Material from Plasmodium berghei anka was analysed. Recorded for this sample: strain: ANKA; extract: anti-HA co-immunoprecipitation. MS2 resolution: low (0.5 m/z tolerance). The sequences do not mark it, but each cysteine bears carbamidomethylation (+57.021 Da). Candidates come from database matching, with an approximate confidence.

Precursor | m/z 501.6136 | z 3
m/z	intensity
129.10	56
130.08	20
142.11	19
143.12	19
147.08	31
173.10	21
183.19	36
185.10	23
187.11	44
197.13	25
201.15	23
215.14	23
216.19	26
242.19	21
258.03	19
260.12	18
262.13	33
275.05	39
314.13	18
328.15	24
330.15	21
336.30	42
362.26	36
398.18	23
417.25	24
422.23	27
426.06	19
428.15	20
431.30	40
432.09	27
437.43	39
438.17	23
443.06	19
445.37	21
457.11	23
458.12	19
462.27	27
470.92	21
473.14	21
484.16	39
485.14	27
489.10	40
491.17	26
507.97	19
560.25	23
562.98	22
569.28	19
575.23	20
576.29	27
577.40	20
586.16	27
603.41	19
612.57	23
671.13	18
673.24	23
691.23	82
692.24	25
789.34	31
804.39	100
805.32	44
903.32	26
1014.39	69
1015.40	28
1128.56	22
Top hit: ITCNPIISLESKK
Chance of being right: 99%
PTMs: only the fixed ones | Precursor mass error: +1.0 ppm | Cleavages seen: 10 of 12 | Order not shown by the fragments: I1-T2, S8-L9
Peak identities:
129.10	56	y1-18
130.08	20	unassigned
142.11	19	unassigned
143.12	19	unassigned
147.08	31	y1
173.10	21	unassigned
183.19	36	unassigned
185.10	23	unassigned
187.11	44	a2
197.13	25	unassigned
201.15	23	unassigned
215.14	23	b2
216.19	26	unassigned
242.19	21	unassigned
258.03	19	y2-17
260.12	18	unassigned
262.13	33	unassigned
275.05	39	y2
314.13	18	unassigned
328.15	24	unassigned
330.15	21	unassigned
336.30	42	unassigned
362.26	36	y3
398.18	23	unassigned
417.25	24	unassigned
422.23	27	unassigned
426.06	19	unassigned
428.15	20	unassigned
431.30	40	unassigned
432.09	27	unassigned
437.43	39	unassigned
438.17	23	unassigned
443.06	19	unassigned
445.37	21	unassigned
457.11	23	unassigned
458.12	19	unassigned
462.27	27	unassigned
470.92	21	unassigned
473.14	21	y4-18
484.16	39	unassigned
485.14	27	unassigned
489.10	40	b4
491.17	26	y4
507.97	19	y9^2+
560.25	23	unassigned
562.98	22	unassigned
569.28	19	unassigned
575.23	20	unassigned
576.29	27	unassigned
577.40	20	unassigned
586.16	27	b5
603.41	19	unassigned
612.57	23	unassigned
671.13	18	unassigned
673.24	23	unassigned
691.23	82	y6
692.24	25	y6 isotope
789.34	31	unassigned
804.39	100	y7
805.32	44	y7 isotope
903.32	26	unassigned
1014.39	69	y9
1015.40	28	y9 isotope
1128.56	22	y10